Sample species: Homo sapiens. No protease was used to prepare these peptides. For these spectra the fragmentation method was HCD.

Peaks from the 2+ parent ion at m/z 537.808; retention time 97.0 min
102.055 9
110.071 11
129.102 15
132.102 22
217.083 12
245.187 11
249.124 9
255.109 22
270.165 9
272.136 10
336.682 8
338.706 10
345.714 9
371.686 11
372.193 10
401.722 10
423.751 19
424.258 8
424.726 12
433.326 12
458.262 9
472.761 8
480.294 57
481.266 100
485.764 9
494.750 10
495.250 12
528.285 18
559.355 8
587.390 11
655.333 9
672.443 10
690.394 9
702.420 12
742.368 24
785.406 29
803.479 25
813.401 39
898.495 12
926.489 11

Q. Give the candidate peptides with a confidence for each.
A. DRMLRSALL, firm, 99%

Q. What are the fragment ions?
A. y1 at 132.102, y2 at 245.187, b2-17 at 255.109, b2 at 272.136, b5(2+) at 336.682, b6-17(2+) at 371.686, y8(2+) at 480.294, y5 at 559.355, b5-17 at 655.333, y6 at 672.443, b6-17 at 742.368, y7 at 803.479, b7-17 at 813.401, b8-17 at 926.489

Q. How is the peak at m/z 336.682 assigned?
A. The ion b5(2+) accounts for m/z 336.682: the first 5 residues (DRMLR), charge 2+.

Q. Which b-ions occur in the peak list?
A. b2 and b5.